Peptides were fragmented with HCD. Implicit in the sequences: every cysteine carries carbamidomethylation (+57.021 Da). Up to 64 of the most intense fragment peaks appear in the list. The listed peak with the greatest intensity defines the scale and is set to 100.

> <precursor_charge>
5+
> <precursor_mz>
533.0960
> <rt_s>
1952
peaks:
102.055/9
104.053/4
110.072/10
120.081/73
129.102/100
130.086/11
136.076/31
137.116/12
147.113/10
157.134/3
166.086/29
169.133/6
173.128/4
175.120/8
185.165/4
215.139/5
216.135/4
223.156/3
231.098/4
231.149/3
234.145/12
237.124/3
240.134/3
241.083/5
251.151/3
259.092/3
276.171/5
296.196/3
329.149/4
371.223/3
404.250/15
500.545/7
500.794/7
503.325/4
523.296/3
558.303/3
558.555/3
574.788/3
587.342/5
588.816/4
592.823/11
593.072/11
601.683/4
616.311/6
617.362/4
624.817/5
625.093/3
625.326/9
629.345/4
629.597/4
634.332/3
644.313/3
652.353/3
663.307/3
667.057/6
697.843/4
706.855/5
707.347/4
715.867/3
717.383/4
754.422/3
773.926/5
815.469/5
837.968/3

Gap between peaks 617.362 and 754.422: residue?
The separation is 137.060, consistent with histidine (H) at residue mass 137.059.

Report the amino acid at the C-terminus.
Lysine, written K.

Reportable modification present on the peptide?
No, there is none to report.

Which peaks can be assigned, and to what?
147.113 = y1; 234.145 = y2; 404.250 = y4; 503.325 = y5; 617.362 = y6; 754.422 = y7; 523.296 = y9^2+; 587.342 = y10^2+; 717.383 = y12^2+; 773.926 = y13^2+; 837.968 = y14^2+; 601.683 = y15^3+; 667.057 = y17^3+; 276.171 = b2; 663.307 = b5; 558.303 = b9^2+; 129.102 = y1-18; 130.086 = y1-17; 216.135 = y2-18; 231.098 = internal-EE-28; 241.083 = internal-EE-18; 259.092 = internal-EE; 102.055 = Imm-E; 104.053 = Imm-M; 110.072 = Imm-H; 120.081 = Imm-F; 136.076 = Imm-Y

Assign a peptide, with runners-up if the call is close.
FKEEEPVKKIMEKKYHNVGLSK - 0.99

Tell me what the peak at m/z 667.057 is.
m/z 667.057 represents y17^3+, namely the last 17 residues (PVKKIMEKKYHNVGLSK), charge 3+.

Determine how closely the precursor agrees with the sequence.
That is an error of +2.9 ppm, since the calculated m/z is 533.0945.

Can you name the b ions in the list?
b2, b5 and b9.